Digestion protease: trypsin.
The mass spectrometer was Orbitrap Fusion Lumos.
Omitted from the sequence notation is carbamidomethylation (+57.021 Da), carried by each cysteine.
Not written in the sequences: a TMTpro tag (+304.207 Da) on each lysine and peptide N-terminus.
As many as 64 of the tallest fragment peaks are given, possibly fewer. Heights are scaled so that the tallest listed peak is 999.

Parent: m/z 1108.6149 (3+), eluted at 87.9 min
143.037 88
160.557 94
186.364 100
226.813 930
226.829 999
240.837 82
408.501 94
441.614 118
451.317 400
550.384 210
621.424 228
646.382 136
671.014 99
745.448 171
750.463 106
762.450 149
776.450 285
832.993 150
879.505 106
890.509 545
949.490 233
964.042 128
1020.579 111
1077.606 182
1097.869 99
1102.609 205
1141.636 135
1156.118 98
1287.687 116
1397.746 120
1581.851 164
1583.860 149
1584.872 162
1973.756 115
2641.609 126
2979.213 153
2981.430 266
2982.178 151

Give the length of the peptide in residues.
Its length is 22 residues.

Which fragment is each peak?
451.317 is y1 +K, 550.384 is y2 +V, 621.424 is y3 +A, 750.463 is y4 +E, 879.505 is y5 +E, 1397.746 is y9, 646.382 is b4, 949.490 is b7 +TSD, 776.450 is b10 2+ +KGI, 832.993 is b11 2+ +I, 890.509 is b12 2+ +D, 964.042 is b13 2+ +F, 1020.579 is b14 2+ +L, 1077.606 is b15 2+ +N, 1141.636 is b16 2+ +Q, 1287.687 is b18 2+ +YE, 1102.609 is p-H2O 3+

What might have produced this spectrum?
{"GANVTSDKGIIDFLNQYEEAVK": "confident, 99%"}

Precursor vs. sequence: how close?
The mass error is -0.1 ppm, as the calculated m/z is 1108.6150.

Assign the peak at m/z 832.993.
The ion b11 2+ accounts for m/z 832.993: the first 11 residues (GANVTSDKGII), charge 2+.

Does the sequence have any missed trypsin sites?
No cut occurred after K8, so the count is 1.